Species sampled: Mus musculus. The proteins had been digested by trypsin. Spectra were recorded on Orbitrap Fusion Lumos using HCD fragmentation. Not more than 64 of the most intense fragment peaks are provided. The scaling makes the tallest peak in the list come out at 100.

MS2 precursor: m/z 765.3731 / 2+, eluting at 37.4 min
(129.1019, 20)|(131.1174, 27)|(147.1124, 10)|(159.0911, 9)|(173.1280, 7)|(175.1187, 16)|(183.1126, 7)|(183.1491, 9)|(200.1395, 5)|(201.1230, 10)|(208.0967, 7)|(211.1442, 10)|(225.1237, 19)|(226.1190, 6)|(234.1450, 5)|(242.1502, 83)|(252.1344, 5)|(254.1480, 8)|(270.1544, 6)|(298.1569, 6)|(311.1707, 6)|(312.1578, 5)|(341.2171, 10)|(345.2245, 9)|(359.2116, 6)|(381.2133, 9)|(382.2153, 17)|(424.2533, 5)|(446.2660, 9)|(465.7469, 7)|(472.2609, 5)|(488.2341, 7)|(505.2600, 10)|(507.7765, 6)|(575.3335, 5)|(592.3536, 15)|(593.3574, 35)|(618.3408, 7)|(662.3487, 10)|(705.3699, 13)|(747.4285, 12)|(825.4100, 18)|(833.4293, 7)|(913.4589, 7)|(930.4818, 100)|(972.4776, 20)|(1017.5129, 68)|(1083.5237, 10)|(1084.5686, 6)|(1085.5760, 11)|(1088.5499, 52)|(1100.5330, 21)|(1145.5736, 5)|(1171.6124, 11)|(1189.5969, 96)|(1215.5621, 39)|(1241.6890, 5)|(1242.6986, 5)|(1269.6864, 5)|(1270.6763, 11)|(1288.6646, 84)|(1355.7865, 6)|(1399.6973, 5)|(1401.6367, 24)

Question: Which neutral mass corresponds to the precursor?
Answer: 1528.732 Da, which is the difference m/z − 1.00728 multiplied by 2.

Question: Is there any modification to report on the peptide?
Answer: No modification to report.

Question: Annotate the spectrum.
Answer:
- y1 +R, 175.1187
- y3 +LG, 345.2245
- y6 +SET, 662.3487
- y7 +Y, 825.4100
- y8 +F, 972.4776
- y9 +Q, 1100.5330
- y10 +D, 1215.5621
- y11 +W, 1401.6367
- b2-NH3, 298.1569
- imm. W, 159.0911

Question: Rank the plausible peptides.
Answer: {"KWDQFYSETLGR": "confident"}

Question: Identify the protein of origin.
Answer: UDP-glucuronosyltransferase (Ugt2b36, Q3UEP4), residues 232 to 243.